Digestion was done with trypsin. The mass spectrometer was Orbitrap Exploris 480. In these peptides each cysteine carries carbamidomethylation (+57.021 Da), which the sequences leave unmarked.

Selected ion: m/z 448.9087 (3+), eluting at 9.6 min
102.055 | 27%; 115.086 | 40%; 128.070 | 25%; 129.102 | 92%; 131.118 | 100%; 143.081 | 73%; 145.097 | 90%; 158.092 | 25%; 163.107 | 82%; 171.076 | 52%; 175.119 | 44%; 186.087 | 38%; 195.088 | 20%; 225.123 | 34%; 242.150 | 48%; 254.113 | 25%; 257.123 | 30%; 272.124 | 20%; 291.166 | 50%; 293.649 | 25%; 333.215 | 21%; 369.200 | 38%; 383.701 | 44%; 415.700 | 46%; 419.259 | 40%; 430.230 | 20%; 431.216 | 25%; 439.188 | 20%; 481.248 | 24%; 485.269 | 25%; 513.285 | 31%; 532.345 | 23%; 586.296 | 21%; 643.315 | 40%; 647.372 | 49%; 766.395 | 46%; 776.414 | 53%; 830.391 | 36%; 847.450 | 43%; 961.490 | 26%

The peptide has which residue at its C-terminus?
Lysine (K)

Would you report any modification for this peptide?
No, none.

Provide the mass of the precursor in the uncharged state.
Neutral mass = 3 × (m/z − 1.00728) = 1343.704 Da.

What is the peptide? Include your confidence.
LQAANAEDIKSGK
Probability correct: 0.99

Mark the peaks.
102.055 = immonium E, 129.102 = y1-H2O, 225.123 = b2-NH3, 242.150 = b2, 257.123 = internal AAN, 291.166 = y3, 419.259 = y4, 481.248 = y9 2+, 532.345 = y5, 647.372 = y6, 776.414 = y7, 847.450 = y8, 961.490 = y9

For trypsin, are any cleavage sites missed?
1 in total, after K10.

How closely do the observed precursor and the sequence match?
m/z (calc) = 448.9088; error = -0.2 ppm.